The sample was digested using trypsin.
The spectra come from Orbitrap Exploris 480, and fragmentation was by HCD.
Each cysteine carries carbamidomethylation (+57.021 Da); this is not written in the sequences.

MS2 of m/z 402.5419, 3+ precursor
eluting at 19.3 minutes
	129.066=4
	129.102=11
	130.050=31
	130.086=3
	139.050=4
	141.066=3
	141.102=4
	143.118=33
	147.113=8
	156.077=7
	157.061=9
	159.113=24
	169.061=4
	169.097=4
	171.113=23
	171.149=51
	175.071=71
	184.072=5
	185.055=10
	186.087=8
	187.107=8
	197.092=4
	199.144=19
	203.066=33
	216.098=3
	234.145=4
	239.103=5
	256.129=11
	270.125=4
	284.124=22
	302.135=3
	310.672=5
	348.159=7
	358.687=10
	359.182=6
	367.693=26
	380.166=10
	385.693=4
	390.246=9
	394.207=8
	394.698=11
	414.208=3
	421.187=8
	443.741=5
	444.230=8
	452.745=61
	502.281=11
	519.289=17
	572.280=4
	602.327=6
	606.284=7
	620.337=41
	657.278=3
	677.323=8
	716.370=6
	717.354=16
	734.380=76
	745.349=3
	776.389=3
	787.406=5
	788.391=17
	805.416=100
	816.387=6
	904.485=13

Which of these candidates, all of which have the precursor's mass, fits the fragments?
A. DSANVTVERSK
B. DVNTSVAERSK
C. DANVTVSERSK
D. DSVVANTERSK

D = DSVVANTERSK.

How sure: secure, 99%
Peak labels:
129.102  y1-18
130.086  y1-17
143.118  VA-28 internal
147.113  y1
159.113  SV-28 internal
169.097  SV-18 internal
171.113  VA internal
171.149  VV-28 internal
175.071  a2
185.055  b2-18
186.087  AN internal
187.107  SV internal
199.144  VV internal
203.066  b2
216.098  NT internal
234.145  y2
284.124  b3-18
302.135  b3
310.672  y5^2
358.687  y6-18^2
359.182  y6-17^2
367.693  y6^2
390.246  y3
394.207  y7-18^2
394.698  y7-17^2
443.741  y8-18^2
444.230  y8-17^2
452.745  y8^2
502.281  y9^2
519.289  y4
602.327  y5-18
620.337  y5
716.370  y6-18
717.354  y6-17
734.380  y6
787.406  y7-18
788.391  y7-17
805.416  y7
904.485  y8